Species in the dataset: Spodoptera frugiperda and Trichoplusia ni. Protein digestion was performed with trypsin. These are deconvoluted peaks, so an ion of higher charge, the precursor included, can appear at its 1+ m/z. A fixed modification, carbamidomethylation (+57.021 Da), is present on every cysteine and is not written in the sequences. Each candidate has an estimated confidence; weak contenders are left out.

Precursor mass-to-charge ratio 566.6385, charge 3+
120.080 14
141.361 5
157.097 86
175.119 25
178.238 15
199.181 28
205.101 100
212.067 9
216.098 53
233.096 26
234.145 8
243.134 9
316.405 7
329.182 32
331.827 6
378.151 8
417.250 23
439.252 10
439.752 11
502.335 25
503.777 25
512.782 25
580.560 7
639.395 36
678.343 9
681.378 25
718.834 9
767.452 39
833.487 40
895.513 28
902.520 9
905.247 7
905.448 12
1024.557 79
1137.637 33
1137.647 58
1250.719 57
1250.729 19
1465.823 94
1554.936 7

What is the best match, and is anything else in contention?
1. TMSQLLEQQHTLLR [confident]

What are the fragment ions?
205.101 -> a2 | 1465.823 -> y12 | 1024.557 -> y8 | 1250.719 -> y10 | 216.098 -> int(SQ) | 767.452 -> y6 | 639.395 -> y5 | 1137.637 -> y9 | 329.182 -> int(SQL) | 895.513 -> y7 | 233.096 -> b2 | 503.777 -> y8-H2O(2+) | 681.378 -> y11-NH3(2+) | 512.782 -> y8(2+) | 175.119 -> y1 | 502.335 -> y4 | 439.752 -> y7-H2O(2+)+i | 439.252 -> y7-H2O(2+) | 243.134 -> int(LE)